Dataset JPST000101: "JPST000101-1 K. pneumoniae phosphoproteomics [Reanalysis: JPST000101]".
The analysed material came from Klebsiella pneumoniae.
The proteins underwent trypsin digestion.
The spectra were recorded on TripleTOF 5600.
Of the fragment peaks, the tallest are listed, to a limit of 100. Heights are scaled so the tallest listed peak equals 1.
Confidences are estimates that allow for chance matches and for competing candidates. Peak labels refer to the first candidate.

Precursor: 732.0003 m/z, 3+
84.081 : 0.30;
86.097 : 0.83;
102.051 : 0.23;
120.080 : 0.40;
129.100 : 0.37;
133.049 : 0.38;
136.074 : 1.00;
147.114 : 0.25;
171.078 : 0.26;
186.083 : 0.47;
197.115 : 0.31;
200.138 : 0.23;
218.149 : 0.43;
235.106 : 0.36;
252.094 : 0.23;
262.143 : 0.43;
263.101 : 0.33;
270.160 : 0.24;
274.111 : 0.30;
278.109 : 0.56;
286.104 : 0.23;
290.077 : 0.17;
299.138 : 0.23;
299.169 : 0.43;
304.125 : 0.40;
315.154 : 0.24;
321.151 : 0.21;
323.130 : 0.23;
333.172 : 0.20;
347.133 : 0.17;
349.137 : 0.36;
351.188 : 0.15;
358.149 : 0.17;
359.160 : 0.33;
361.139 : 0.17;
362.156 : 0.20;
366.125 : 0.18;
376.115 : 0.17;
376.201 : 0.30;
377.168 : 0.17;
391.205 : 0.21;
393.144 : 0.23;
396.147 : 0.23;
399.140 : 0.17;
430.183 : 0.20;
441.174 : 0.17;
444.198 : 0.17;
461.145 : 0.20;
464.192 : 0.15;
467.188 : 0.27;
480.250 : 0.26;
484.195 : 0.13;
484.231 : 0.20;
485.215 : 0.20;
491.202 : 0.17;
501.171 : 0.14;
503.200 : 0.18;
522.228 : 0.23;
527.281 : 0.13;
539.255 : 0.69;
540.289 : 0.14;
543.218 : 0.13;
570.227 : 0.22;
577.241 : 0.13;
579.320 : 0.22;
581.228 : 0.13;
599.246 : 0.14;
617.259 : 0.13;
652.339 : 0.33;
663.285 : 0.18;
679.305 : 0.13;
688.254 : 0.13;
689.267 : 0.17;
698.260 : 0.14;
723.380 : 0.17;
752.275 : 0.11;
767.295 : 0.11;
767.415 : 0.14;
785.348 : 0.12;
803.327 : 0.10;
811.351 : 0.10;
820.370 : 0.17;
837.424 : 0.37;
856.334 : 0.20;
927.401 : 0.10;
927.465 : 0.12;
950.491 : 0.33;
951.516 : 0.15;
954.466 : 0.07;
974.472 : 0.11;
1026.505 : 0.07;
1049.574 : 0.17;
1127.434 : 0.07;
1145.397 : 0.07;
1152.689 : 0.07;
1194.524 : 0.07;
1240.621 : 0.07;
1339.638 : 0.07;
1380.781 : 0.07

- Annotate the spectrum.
  147.114 y1
262.143 y2
539.255 y4
652.339 y5
723.380 y6
837.424 y7
950.491 y8
1049.574 y9
599.246 b6
856.334 b9
359.160 y3-NH3
522.228 y4-NH3
820.370 y7-NH3
581.228 b6-H2O
767.295 b8-H2O
1127.434 b11-H2O
391.205 IYN internal
393.144 YND internal
84.081 imm. K-NH3
86.097 imm. L/I
136.074 imm. Y

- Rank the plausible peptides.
  GGAYYSDAAC(+57.02)EVINAIYNDK, 99%